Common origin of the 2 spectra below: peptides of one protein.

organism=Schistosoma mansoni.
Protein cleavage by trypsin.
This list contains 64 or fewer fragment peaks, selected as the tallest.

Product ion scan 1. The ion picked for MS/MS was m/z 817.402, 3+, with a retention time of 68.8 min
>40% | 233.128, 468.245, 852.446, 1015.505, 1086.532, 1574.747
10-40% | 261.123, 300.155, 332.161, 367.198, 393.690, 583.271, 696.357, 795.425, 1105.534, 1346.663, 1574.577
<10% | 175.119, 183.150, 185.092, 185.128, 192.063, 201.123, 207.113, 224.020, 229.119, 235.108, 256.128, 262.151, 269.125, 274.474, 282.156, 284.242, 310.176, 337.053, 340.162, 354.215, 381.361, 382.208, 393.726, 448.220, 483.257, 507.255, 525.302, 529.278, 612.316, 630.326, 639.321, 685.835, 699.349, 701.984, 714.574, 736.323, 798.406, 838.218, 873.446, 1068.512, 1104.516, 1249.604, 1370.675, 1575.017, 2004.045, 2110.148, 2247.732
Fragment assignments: y2 310.176, y3 367.198, y4 468.245, y5 583.271, y6 696.357, y7 795.425, y8 852.446, y9 1015.505, y11 1249.604, y12 1346.663, b3 256.128, b5 483.257, b6 630.326, b9 873.446, b6-H2O 612.316, b7-H2O 699.349, b8-H2O 798.406, internal SP 185.092, internal LD-CO 201.123, internal FS-CO 207.113, internal LD 229.119, internal PY-CO 233.128, internal FS 235.108, internal PY 261.123, internal PGN 269.125, internal PYA 332.161, internal PGNL 382.208, internal PGNLF 529.278
Proposed peptides:
1. TPGNLFSVGSGSPYAYGVLDTGYK 99%

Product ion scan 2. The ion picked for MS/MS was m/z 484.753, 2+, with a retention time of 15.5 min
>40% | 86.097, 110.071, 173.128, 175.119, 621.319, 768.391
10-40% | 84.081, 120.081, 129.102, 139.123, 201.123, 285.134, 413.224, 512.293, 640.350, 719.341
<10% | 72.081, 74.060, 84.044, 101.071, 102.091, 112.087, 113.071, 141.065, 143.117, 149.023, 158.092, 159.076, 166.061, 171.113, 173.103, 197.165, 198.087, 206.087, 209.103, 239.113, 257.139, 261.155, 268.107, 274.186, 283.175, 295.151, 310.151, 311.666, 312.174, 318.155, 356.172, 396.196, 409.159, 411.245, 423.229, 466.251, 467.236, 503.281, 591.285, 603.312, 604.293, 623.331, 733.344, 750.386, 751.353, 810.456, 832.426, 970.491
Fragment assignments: y1 175.119, y2 312.174, y3 413.224, y5 621.319, y6 768.391, b2 201.123, y1-NH3 158.092, y2-NH3 295.151, y3-NH3 396.196, y4-H2O 466.251, y5-H2O 603.312, y5-NH3 604.293, b4-H2O 467.236, a2 173.128, internal HA 209.103, internal TH 239.113, internal FH-CO 257.139, internal FH 285.134, internal HAT 310.151, internal FHA 356.172, imm(T) 74.060, imm(L/I) 86.097, imm(H) 110.071, imm(R-NH3) 112.087, imm(F) 120.081
Proposed peptides:
1. SIFHATHR 90%
Probably co-isolated: GTGIQTHVR (2+, m/z 484.77): b2 159.076, y2 274.186, y3 411.245, y4 512.293, y5 640.350, y7 810.456

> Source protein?
Proteasome subunit beta (A0A5K4F079).

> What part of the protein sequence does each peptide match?
TPGNLFSVGSGSPYAYGVLDTGYK (183-206), SIFHATHR (221-228).

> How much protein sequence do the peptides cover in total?
12% coverage, from 32 of 264 residues.